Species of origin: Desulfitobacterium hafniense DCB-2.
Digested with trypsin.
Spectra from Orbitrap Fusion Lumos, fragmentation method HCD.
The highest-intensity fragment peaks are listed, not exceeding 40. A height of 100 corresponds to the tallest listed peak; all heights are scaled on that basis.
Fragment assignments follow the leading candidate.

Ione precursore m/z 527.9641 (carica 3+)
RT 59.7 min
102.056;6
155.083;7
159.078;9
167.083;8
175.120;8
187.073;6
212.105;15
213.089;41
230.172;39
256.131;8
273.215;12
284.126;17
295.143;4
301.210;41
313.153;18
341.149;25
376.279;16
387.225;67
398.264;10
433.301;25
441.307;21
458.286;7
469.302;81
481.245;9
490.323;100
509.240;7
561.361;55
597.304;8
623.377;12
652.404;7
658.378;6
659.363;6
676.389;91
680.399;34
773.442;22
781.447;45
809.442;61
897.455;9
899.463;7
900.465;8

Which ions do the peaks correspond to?
102.056,E immonium
155.083,int. PG
159.078,int. GE-CO
187.073,int. GE
212.105,int. PGG
213.089,int. PN(+0.98)
230.172,cleaved tag
273.215,a(1)
284.126,int. GEP
301.210,b(1)
341.149,int. PGGE
376.279,y(1)
387.225,y(6)++
398.264,b(2)
433.301,y(2)
441.307,a(3)
469.302,b(3)
490.323,y(3)
509.240,int. PAPGGE
561.361,y(4)
623.377,b(5)
652.404,a(6)
659.363,y(5)-NH3
676.389,y(5)
680.399,b(6)
773.442,y(6)
781.447,a(7)
809.442,b(7)

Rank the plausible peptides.
1) (+229.16)-APAPGGEPN(+0.98)AGGK(+229.16)	confident, 99%

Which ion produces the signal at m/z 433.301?
The m/z 433.301 peak is y(2), meaning the last 2 residues (GK), charge 1+.

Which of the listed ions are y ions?
y1, y2, y3, y4, y5 and y6.

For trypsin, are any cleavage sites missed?
No site was missed.